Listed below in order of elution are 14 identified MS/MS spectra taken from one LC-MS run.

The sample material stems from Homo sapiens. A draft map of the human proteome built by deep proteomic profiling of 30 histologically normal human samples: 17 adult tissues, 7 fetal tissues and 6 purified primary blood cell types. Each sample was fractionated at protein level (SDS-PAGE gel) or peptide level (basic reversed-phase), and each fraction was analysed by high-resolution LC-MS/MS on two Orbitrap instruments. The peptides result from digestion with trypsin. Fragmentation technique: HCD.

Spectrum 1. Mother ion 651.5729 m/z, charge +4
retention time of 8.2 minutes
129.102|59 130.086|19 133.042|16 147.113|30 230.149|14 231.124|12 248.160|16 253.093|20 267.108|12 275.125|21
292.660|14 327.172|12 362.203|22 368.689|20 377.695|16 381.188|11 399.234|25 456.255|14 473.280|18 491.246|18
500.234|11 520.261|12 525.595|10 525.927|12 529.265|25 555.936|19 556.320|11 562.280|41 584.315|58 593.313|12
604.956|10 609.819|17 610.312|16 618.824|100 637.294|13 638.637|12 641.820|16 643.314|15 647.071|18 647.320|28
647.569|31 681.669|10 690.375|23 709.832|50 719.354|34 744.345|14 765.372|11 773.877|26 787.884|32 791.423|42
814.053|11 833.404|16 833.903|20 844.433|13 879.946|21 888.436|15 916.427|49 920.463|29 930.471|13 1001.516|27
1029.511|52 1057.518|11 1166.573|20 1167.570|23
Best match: RLEGQC[Carbamidomethyl]TALHHDKHETKAENTK
Reliability: 0.99
Theoretical neutral mass: 2602.2670 Da; Bond coverage: 18 of 21; Protein's organism: Homo sapiens
Labelled peaks:
y1+	147.11
y2+	248.16
y3+	362.20
y4+	491.25
y5+	562.28
y6+	690.38
y7+	791.42
y8+	920.46
y9+	1057.52
y9++	529.27
y10++	593.31
y12++	719.35
y13++	787.88
y13+++	525.60
y14++	844.43
y15++	879.95
y16++	930.47
b3+	399.23
b4+	456.26
b5+	584.32
b5++	292.66
b6+	744.35
b8+	916.43
b9+	1029.51
b10+	1166.57
b12++	709.83
b13++	773.88
b15+++	604.96
b16+++	638.64
y1-H2O+	129.10
y1-NH3+	130.09
y2-H2O+	230.15
y9-H2O++	520.26
y11-H2O++	641.82
b11-H2O++	643.31
b13-NH3++	765.37
b14-H2O++	833.40
b14-NH3++	833.90
a5+	556.32
a8+	888.44
a9+	1001.52
parent-H2O++++	647.07
parent-NH3++++	647.32
int HD	253.09
int HE	267.11
int HH	275.13
int HDK	381.19
C(cam) immonium	133.04
y13+++ isotope	525.93
parent-NH3++++ isotope	647.57
b10+ isotope	1167.57

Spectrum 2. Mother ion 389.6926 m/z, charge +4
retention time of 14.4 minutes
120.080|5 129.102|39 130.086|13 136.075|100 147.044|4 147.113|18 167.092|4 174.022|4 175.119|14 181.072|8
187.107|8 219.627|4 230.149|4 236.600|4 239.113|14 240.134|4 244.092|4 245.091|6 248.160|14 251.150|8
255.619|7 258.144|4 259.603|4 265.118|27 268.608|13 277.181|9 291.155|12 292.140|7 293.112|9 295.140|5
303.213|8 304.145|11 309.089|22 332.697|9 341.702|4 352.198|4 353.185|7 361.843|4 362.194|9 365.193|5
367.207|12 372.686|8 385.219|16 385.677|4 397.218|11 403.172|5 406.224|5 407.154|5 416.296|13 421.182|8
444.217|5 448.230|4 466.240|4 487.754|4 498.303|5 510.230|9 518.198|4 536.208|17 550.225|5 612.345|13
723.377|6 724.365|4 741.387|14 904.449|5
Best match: [Carbamyl]-HKEDVYENLHTK
Reliability: 0.99
Theoretical neutral mass: 1554.7427 Da; Bond coverage: 8 of 11; Protein's organism: Homo sapiens
Labelled peaks:
y1+	147.11
y2+	248.16
y3+	385.22
y4+	498.30
y5+	612.35
y6+	741.39
y7+	904.45
b1+	181.07
y1-H2O+	129.10
y1-NH3+	130.09
y2-H2O+	230.15
y3-H2O+	367.21
y6-H2O+	723.38
y6-NH3+	724.37
y6-H2O++	362.19
y7-NH3++	444.22
b2-H2O+	291.16
b2-NH3+	292.14
b3-NH3+	421.18
b4-NH3+	536.21
b4-NH3++	268.61
int HT	239.11
int KE-H2O	240.13
int EN	244.09
int LH	251.15
int KE	258.14
int YE-CO	265.12
int YE	293.11
int LHT	352.20
int NLH	365.19
int YEN	407.15
int NLHT	466.24
Y immonium	136.08

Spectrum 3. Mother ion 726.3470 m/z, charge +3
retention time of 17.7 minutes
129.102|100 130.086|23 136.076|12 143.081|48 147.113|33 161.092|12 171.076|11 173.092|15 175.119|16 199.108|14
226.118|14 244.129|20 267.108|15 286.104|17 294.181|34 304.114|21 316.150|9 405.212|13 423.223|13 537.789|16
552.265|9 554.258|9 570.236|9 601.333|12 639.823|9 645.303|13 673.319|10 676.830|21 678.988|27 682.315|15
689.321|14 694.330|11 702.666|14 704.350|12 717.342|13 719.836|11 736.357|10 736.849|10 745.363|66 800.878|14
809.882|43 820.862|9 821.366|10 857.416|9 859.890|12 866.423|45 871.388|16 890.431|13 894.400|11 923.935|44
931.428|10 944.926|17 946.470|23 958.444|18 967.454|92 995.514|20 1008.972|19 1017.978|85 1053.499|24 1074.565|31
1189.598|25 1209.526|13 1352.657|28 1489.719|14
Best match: AATSDLEHYDKTRHEEFK
Reliability: 0.99
Theoretical neutral mass: 2176.0185 Da; Bond coverage: 16 of 17; Protein's organism: Homo sapiens
Labelled peaks:
y1+	147.11
y2+	294.18
y3+	423.22
y4+	552.27
y5+	689.32
y7+	946.47
y8+	1074.57
y8++	537.79
y9+	1189.60
y10+	1352.66
y10++	676.83
y11+	1489.72
y11++	745.36
y12++	809.88
y13++	866.42
y14++	923.94
y15++	967.45
y15+++	645.30
y16++	1017.98
y16+++	678.99
y17++	1053.50
y17+++	702.67
b2+	143.08
b3+	244.13
y1-H2O+	129.10
y1-NH3+	130.09
y3-H2O+	405.21
y11-NH3++	736.85
y12-H2O++	800.88
y13-H2O++	857.42
y15-H2O++	958.44
y16-H2O++	1008.97
b3-H2O+	226.12
int AT	173.09
int EH	267.11
int TSD-H2O	286.10
int TSD	304.11
int SDL	316.15
Y immonium	136.08

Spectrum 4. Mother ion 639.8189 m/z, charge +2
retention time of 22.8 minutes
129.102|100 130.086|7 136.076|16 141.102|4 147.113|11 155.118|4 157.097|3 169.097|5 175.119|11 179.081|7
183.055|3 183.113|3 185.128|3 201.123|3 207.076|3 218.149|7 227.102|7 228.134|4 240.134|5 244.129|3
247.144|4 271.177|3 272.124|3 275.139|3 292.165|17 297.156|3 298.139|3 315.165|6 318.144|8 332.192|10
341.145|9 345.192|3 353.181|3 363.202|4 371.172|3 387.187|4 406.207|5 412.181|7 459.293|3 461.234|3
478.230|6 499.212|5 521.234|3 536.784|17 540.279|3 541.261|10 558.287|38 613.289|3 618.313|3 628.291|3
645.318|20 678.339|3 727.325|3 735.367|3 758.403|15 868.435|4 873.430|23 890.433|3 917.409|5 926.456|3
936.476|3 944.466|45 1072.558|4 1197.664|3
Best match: [Carbamyl]-YKADLSPENAK
Reliability: 0.99
Theoretical neutral mass: 1277.6252 Da; Bond coverage: 10 of 10; Protein's organism: Homo sapiens
Labelled peaks:
y1+	147.11
y2+	218.15
y3+	332.19
y4+	461.23
y5+	558.29
y6+	645.32
y7+	758.40
y8+	873.43
y9+	944.47
y10+	1072.56
y10++	536.78
b1+	207.08
b3+	406.21
b4+	521.23
y1-H2O+	129.10
y1-NH3+	130.09
y2-NH3+	201.12
y3-NH3+	315.17
y5-H2O+	540.28
y5-NH3+	541.26
y6-NH3+	628.29
y9-H2O+	926.46
b2-NH3+	318.14
a1+	179.08
int PE	227.10
int PEN	341.15
int ADLS	387.19
int PENA	412.18
Y immonium	136.08

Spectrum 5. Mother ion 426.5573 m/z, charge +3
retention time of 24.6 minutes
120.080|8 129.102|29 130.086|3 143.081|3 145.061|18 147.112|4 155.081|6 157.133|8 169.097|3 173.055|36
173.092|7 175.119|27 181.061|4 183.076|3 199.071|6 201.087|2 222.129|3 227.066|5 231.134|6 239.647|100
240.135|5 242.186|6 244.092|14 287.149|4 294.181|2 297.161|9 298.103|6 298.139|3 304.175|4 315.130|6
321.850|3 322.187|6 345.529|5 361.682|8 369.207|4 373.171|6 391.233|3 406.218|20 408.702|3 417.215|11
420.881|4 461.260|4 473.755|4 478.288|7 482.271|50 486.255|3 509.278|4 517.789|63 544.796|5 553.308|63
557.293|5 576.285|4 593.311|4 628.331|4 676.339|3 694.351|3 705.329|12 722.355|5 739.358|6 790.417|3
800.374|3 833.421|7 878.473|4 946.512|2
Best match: [Carbamyl]-EAALKEDFRR
Reliability: 0.99
Theoretical neutral mass: 1276.6524 Da; Bond coverage: 7 of 9; Protein's organism: Homo sapiens
Labelled peaks:
y1+	175.12
y3+	478.29
y3++	239.65
y4+	593.31
y4++	297.16
y5+	722.36
y5++	361.68
y7++	482.27
y7+++	321.85
y8++	517.79
y8+++	345.53
y9++	553.31
y9+++	369.21
b1+	173.06
b2+	244.09
b3+	315.13
b7+	800.37
y3-NH3+	461.26
y3-NH3++	231.13
y4-NH3+	576.29
y5-NH3+	705.33
y6-NH3+	833.42
y6-NH3++	417.22
y7-NH3+	946.51
y7-NH3++	473.76
y8-NH3++	509.28
y9-NH3++	544.80
a1+	145.06
parent-NH3+++	420.88
int AA	143.08
int LK	242.19
int FR	304.18
int KED	373.17
int LKED	486.26
F immonium	120.08

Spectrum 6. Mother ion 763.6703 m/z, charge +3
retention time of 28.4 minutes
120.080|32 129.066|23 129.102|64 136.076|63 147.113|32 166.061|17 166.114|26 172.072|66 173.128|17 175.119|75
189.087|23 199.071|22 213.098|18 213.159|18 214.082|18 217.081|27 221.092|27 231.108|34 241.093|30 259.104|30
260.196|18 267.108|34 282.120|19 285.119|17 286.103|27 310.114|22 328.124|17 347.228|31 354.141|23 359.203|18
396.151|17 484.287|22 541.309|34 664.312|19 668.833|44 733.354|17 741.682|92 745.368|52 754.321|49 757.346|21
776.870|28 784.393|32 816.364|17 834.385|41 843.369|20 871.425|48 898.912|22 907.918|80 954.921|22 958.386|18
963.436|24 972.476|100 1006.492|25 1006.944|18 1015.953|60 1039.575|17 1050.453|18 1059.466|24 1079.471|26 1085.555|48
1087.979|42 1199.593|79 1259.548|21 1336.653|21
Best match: [Carbamyl]-AGSSEFDSEHNLTSNEGHSLK
Reliability: 0.99
Theoretical neutral mass: 2287.9941 Da; Bond coverage: 18 of 20; Protein's organism: Homo sapiens
Labelled peaks:
y1+	147.11
y2+	260.20
y3+	347.23
y4+	484.29
y5+	541.31
y7+	784.39
y8+	871.43
y9+	972.48
y10+	1085.56
y11+	1199.59
y12+	1336.65
y12++	668.83
y13++	733.35
y14++	776.87
y15++	834.39
y16++	907.92
y18++	1015.95
y19++	1059.47
y20++	1087.98
b2+	172.07
b3+	259.10
y1-H2O+	129.10
y16-H2O++	898.91
y17-H2O++	963.44
y18-H2O++	1006.94
y20-NH3++	1079.47
b3-H2O+	241.09
b4-H2O+	328.12
a3+	231.11
int TS	189.09
int SE-H2O	199.07
int SE	217.08
int EH	267.11
int GHS	282.12
int SEH	354.14
F immonium	120.08

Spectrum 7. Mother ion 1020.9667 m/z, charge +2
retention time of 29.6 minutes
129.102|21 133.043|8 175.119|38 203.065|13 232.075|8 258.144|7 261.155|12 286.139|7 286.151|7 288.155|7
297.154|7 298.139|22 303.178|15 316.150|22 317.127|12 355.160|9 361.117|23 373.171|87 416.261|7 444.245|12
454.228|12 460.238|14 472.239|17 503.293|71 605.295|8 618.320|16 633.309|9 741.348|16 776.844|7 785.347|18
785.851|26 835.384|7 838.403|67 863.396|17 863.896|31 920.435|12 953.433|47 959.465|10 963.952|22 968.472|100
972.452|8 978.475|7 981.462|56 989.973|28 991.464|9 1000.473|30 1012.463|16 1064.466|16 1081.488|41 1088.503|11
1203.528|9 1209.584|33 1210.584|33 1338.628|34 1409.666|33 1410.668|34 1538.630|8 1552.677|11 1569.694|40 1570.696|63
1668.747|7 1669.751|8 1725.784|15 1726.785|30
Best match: DSIGVC[Carbamidomethyl]AEKQDGYDSLQR
Reliability: 0.99
Theoretical neutral mass: 2039.9218 Da; Bond coverage: 15 of 17; Protein's organism: Homo sapiens
Labelled peaks:
y1+	175.12
y2+	303.18
y3+	416.26
y4+	503.29
y5+	618.32
y7+	838.40
y8+	953.43
y9+	1081.49
y10+	1209.58
y10++	605.30
y11+	1338.63
y12+	1409.67
y13+	1569.69
y13++	785.35
y14+	1668.75
y15+	1725.78
y15++	863.40
b2+	203.07
b3+	316.15
b4+	373.17
b5+	472.24
b10+	1088.50
b11+	1203.53
b14+	1538.63
y2-NH3+	286.15
y9-NH3+	1064.47
y13-NH3+	1552.68
y13-NH3++	776.84
b3-H2O+	298.14
b4-H2O+	355.16
b5-H2O+	454.23
a3+	288.16
a5+	444.25
int C[Carbamidomethyl]A	232.08
int EK	258.14
int GVC[Carbamidomethyl]	317.13
int C[Carbamidomethyl]AE	361.12
C(cam) immonium	133.04
y13++ isotope	785.85
y15++ isotope	863.90
y10+ isotope	1210.58
y12+ isotope	1410.67
y13+ isotope	1570.70
y14+ isotope	1669.75

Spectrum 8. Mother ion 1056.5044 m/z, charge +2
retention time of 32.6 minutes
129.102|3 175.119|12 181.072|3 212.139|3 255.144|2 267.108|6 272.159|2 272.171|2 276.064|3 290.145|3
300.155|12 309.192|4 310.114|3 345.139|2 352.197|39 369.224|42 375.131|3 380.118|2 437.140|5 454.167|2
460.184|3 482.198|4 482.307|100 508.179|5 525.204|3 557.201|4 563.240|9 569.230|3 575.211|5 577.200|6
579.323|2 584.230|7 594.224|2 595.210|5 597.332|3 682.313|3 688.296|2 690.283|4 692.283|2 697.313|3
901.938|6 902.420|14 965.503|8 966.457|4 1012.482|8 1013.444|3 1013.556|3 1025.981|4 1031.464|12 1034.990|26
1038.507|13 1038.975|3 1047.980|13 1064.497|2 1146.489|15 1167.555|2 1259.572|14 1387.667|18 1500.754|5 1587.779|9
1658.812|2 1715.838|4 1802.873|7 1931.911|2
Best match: [Carbamyl]-HESGASIKIDEPLEGSEDR
Reliability: 0.90
Theoretical neutral mass: 2110.9767 Da; Bond coverage: 15 of 18; Protein's organism: Homo sapiens
Labelled peaks:
y1+	175.12
y2+	290.15
y5+	563.24
y6+	692.28
y8+	902.42
y9+	1031.46
y10+	1146.49
y11+	1259.57
y12+	1387.67
y13+	1500.75
y14+	1587.78
y15+	1658.81
y16+	1715.84
y17+	1802.87
y17++	901.94
y18+	1931.91
y18++	966.46
b1+	181.07
b2+	310.11
b4+	454.17
b5+	525.20
y9-H2O+	1013.44
b6-H2O+	594.22
b10-NH3+	1064.50
parent-NH3++	1047.98
int ASI	272.16
int LEG	300.16
int ESGA	345.14

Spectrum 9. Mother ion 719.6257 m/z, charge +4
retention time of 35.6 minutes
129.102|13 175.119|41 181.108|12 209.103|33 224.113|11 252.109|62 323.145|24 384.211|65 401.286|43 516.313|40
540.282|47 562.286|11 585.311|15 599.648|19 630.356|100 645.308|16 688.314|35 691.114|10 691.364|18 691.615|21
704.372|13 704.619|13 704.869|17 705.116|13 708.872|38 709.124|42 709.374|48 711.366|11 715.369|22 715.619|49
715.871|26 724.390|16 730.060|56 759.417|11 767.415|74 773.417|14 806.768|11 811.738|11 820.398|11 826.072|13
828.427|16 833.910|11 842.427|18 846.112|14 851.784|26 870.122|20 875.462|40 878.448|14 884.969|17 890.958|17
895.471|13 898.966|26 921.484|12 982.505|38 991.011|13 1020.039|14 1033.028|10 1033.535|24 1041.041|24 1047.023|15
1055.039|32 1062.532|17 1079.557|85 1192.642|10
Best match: [Carbamyl]-AHAHLDTGRREPWLLPSQHNDIIR
Reliability: 0.99
Theoretical neutral mass: 2874.4750 Da; Bond coverage: 13 of 23; Protein's organism: Homo sapiens
Labelled peaks:
y1+	175.12
y3+	401.29
y4+	516.31
y5+	630.36
y6+	767.42
y6++	384.21
y7+	895.47
y8+	982.51
y9+	1079.56
y9++	540.28
y10+	1192.64
y18+++	730.06
y21+++	851.78
y22+++	875.46
y23++++	691.11
b2+	252.11
b3+	323.15
b6+	688.31
b14++	842.43
b15++	898.97
b15+++	599.65
b17++	991.01
b18++	1055.04
y7-NH3+	878.45
y9-NH3+	1062.53
b14-NH3++	833.91
a2+	224.11
parent-NH3++++	715.37
int HA-CO	181.11
int HA	209.10
y23++++ isotope	691.36
y23++++ 2nd isotope	691.62
parent-NH3++++ isotope	715.62
parent-NH3++++ 2nd isotope	715.87

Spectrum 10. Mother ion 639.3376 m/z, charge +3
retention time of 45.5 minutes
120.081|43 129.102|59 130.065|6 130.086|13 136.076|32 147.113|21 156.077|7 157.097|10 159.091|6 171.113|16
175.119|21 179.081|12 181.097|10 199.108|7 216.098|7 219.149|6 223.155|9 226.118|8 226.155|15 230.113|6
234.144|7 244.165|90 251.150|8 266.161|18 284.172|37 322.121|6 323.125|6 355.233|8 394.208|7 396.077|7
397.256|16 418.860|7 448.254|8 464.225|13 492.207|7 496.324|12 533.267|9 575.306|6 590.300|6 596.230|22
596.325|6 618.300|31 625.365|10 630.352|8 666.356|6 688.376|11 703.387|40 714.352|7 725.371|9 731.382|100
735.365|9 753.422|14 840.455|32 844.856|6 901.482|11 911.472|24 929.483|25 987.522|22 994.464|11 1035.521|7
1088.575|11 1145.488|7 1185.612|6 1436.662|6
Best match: [Carbamyl]-YTRPGLPTFSQEVLHK
Reliability: 0.99
Theoretical neutral mass: 1914.9952 Da; Bond coverage: 12 of 15; Protein's organism: Homo sapiens
Labelled peaks:
y1+	147.11
y2+	284.17
y3+	397.26
y4+	496.32
y5+	625.37
y6+	753.42
y7+	840.46
y8+	987.52
y9+	1088.58
y10+	1185.61
b3+	464.23
b5+	618.30
b6+	731.38
b8+	929.48
y1-H2O+	129.10
y1-NH3+	130.09
y2-H2O+	266.16
b6-NH3+	714.35
b8-H2O+	911.47
a1+	179.08
a5+	590.30
a6+	703.39
a8+	901.48
int GL	171.11
int PT-H2O	181.10
int PT	199.11
int SQ	216.10
int LH-CO	223.16
int LH	251.15
int FSQE	492.21
F immonium	120.08
Y immonium	136.08

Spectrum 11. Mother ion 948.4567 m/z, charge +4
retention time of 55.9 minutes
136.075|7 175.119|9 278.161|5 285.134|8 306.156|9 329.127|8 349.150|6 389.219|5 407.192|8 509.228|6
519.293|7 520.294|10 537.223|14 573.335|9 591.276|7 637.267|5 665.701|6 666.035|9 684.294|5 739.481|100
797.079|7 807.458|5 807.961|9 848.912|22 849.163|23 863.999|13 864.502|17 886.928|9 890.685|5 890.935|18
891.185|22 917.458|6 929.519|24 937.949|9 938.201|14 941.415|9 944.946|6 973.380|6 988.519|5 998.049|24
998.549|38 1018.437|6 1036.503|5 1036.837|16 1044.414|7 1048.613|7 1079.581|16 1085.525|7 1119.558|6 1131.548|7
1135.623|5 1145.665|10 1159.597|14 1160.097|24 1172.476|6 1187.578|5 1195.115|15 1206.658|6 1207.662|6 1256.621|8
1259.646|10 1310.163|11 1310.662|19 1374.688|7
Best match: [Carbamyl]-GMPAHFSDSAQTEAC[Carbamidomethyl]YHMLSRPQPPPDPLLLQR
Reliability: 0.99
Theoretical neutral mass: 3789.7814 Da; Bond coverage: 19 of 32; Protein's organism: Homo sapiens
Labelled peaks:
y1+	175.12
y6+	739.48
y9+	1048.61
y10+	1145.67
y10++	573.34
y14++	807.46
y15++	864.00
y16++	929.52
y17++	998.05
y17+++	665.70
y18++	1079.58
y19++	1159.60
y20++	1195.12
y20+++	797.08
y21++	1259.65
y22++	1310.16
y27+++	1036.50
y28+++	1085.53
y31++++	890.69
b3+	329.13
b5+	537.22
b6+	684.29
b9+	973.38
b10+	1044.41
b11+	1172.48
b12++	637.27
a5+	509.23
int HF	285.13
int PAH	306.16
int PPPD	407.19
Y immonium	136.08
y17+++ isotope	666.04
y14++ isotope	807.96
y15++ isotope	864.50
y31++++ isotope	890.94
y31++++ 2nd isotope	891.19
y17++ isotope	998.55
y27+++ isotope	1036.84
y19++ isotope	1160.10
y22++ isotope	1310.66

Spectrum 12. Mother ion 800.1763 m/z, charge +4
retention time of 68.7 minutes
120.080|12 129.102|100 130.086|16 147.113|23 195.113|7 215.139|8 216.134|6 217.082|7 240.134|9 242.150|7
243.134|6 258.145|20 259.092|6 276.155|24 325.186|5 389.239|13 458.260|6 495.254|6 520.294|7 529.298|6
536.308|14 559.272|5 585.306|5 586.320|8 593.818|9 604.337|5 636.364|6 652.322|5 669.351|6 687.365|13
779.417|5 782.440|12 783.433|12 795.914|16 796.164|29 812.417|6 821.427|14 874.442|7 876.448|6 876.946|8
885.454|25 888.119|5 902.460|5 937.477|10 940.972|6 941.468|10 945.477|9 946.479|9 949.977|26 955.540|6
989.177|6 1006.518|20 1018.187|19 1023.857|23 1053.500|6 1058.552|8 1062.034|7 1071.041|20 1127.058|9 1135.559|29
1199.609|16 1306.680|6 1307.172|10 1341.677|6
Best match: KSEIQTLKEEIEQSLTKRDEFEFLEK
Reliability: 0.90
Theoretical neutral mass: 3196.6503 Da; Bond coverage: 18 of 25; Protein's organism: Homo sapiens
Labelled peaks:
y1+	147.11
y2+	276.16
y3+	389.24
y4+	536.31
y6+	812.42
y7+	941.47
y13++	821.43
y14++	885.45
y15++	949.98
y16++	1006.52
y17++	1071.04
y18++	1135.56
y19++	1199.61
y21++	1306.68
y25+++	1023.86
b2+	216.13
b4+	458.26
b5+	586.32
b6+	687.37
b9++	529.30
b10++	593.82
b22+++	888.12
y1-H2O+	129.10
y1-NH3+	130.09
y2-H2O+	258.15
y14-H2O++	876.45
y14-NH3++	876.95
y15-H2O++	940.97
y17-H2O++	1062.03
y18-NH3++	1127.06
b6-H2O+	669.35
b7-H2O+	782.44
b9-H2O++	520.29
b10-NH3++	585.31
parent-NH3++++	795.91
int TL	215.14
int SE	217.08
int IQ	242.15
int EI	243.13
int EE	259.09
F immonium	120.08
parent-NH3++++ isotope	796.16
y21++ isotope	1307.17

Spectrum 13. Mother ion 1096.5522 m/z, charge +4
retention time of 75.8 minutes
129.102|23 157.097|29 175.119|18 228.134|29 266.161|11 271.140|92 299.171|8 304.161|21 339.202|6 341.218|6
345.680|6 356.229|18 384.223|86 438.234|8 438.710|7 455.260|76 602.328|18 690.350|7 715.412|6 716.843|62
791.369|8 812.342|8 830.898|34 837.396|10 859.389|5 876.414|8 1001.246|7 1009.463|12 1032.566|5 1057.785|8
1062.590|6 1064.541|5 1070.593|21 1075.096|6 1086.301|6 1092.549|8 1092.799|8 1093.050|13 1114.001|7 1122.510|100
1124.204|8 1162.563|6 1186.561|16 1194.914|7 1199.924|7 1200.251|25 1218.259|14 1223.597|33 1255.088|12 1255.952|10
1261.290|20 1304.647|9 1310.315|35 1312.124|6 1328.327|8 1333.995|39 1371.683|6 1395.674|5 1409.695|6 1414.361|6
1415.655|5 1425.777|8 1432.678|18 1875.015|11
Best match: [Carbamyl]-LNLAFIANLFNRYPALHKPENQDIDWGALEGETREER
Reliability: 0.99
Theoretical neutral mass: 4382.1832 Da; Bond coverage: 19 of 36; Protein's organism: Homo sapiens
Labelled peaks:
y1+	175.12
y2+	304.16
y5+	690.35
y5++	345.68
y7+	876.41
y7++	438.71
y12+	1432.68
y12++	716.84
y14++	830.90
y17++	1009.46
y19++	1122.51
y20++	1186.56
y20+++	791.37
y21++	1255.09
y24++	1395.67
y28+++	1124.20
y30+++	1199.92
y31+++	1223.60
y32+++	1261.29
y33+++	1310.32
y34+++	1334.00
y35+++	1371.68
y36+++	1409.70
b1+	157.10
b2+	271.14
b3+	384.22
b4+	455.26
b5+	602.33
b6+	715.41
b16+	1875.02
b18++	1070.59
y7-NH3+	859.39
y12-NH3+	1415.66
y19-NH3++	1114.00
b4-NH3+	438.23
a1+	129.10
a3+	356.23
int NL	228.13
int HK	266.16
int NLA	299.17
y30+++ isotope	1200.25

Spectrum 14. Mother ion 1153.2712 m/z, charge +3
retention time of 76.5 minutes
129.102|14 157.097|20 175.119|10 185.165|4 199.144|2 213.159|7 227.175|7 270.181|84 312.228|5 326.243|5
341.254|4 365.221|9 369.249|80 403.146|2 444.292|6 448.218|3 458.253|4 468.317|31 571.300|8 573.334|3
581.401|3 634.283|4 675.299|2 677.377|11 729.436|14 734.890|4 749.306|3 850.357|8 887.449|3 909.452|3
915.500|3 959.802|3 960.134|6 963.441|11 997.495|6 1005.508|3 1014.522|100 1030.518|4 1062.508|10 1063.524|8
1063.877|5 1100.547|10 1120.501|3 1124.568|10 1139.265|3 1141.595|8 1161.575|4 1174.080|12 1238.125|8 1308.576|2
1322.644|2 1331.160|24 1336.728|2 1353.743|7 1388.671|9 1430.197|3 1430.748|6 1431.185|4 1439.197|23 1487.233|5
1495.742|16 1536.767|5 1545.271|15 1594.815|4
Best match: [Carbamyl]-ILVVITDGEKFGDPLGYEDVIPEADREGVIR
Reliability: 0.99
Theoretical neutral mass: 3456.7777 Da; Bond coverage: 20 of 30; Protein's organism: Homo sapiens
Labelled peaks:
y1+	175.12
y4+	444.29
y5+	573.33
y6+	729.44
y6++	365.22
y8+	915.50
y8++	458.25
y10+	1141.60
y10++	571.30
y12+	1353.74
y12++	677.38
y13++	734.89
y16++	909.45
y18++	1014.52
y20++	1100.55
y21++	1174.08
y22++	1238.13
y24++	1331.16
y25++	1388.67
y26++	1439.20
y27++	1495.74
y28++	1545.27
y28+++	1030.52
y29++	1594.82
b1+	157.10
b2+	270.18
b3+	369.25
b4+	468.32
b5+	581.40
b13+	1430.75
y10-NH3+	1124.57
y12-NH3+	1336.73
y18-H2O++	1005.51
y19-NH3++	1063.52
y24-NH3++	1322.64
y26-H2O++	1430.20
y27-NH3++	1487.23
y28-NH3++	1536.77
a1+	129.10
a3+	341.25
int LV-CO	185.17
int VV	199.14
int LV	213.16
int LVV	312.23
int TDGE	403.15
int KFGD	448.22
int PLGYED	675.30